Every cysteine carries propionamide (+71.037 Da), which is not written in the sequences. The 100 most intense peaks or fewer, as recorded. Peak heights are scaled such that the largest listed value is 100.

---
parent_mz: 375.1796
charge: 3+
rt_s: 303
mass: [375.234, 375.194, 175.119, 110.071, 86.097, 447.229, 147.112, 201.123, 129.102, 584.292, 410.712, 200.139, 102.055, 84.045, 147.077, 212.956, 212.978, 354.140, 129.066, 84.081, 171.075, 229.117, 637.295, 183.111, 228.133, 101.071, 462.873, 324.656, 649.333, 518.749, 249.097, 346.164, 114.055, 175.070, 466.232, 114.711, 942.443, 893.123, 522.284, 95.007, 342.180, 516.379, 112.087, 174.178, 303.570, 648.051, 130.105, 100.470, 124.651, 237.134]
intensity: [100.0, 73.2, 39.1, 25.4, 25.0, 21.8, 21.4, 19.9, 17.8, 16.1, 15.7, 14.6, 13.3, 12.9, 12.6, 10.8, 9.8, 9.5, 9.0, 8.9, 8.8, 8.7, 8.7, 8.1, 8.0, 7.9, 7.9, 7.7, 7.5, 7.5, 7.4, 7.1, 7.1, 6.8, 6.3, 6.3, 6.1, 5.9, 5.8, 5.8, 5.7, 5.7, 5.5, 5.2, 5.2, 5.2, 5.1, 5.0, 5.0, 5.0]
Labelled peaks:
y(1)+: 175.119
y(4)+: 447.229
y(5)+: 584.292
y(6)++: 342.180
y(7)++: 410.712
y(9)++: 518.749
b(2)+: 175.070
y(8)-H2O++: 466.232
a(2)+: 147.077
internal-SEH: 354.140
imm E-H2O: 84.045
imm Q: 101.071
imm E: 102.055
imm H: 110.071
imm R-NH3: 112.087
Peptide call: SSEHVHSQGR
Confidence in the match: 99%
Elemental formula: C44H70N18O17; Monoisotopic mass: 1122.5166 Da; Precursor error: +0.3 ppm; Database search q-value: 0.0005; Protein's organism: Bos taurus

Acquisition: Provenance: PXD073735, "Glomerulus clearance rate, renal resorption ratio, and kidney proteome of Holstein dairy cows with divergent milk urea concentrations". The sample comes from Bos taurus. Conditions of this sample: strain: German Holstein; material: kidney cortex and medulla; medium: total mixed ration, 15% crude protein. The peptides come from proteins digested with trypsin. Acquired on Q Exactive HF.